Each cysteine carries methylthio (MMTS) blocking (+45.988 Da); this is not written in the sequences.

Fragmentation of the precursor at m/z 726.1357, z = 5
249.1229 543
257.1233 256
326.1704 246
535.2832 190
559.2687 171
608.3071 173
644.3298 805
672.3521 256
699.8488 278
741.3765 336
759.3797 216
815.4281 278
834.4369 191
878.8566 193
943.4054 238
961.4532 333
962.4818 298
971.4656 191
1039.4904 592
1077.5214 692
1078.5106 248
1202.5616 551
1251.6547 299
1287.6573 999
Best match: SLGNHVMGM[+15.9949]IEDDHSTSQQQQPLDFTSEHTLK
Confidence: 0.30
Next best: SLGNHVM[+15.9949]GMIEDDHSTSQQQQPLDFTSEHTLK (0.30)
Localization is not certain.
Labelled peaks for the leading candidate: 815.4281 = y7, 962.4818 = y8, 1077.5214 = y9, 1287.6573 = y11, 644.3298 = y11(2+), 608.3071 = b6, 943.4054 = b9, 699.8488 = y12-17(2+), 1039.4904 = b10-17, 249.1229 = int. FT, 257.1233 = int. QQ, 326.1704 = int. PLD

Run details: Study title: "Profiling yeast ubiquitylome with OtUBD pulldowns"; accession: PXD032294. Source species: Saccharomyces cerevisiae. Experimental condition: material: whole cell lysate, affinity pulldown eluate; medium: YPD; time: mid-exponential phase. For digestion, trypsin was used. Measurements were performed with Q Exactive as the instrument.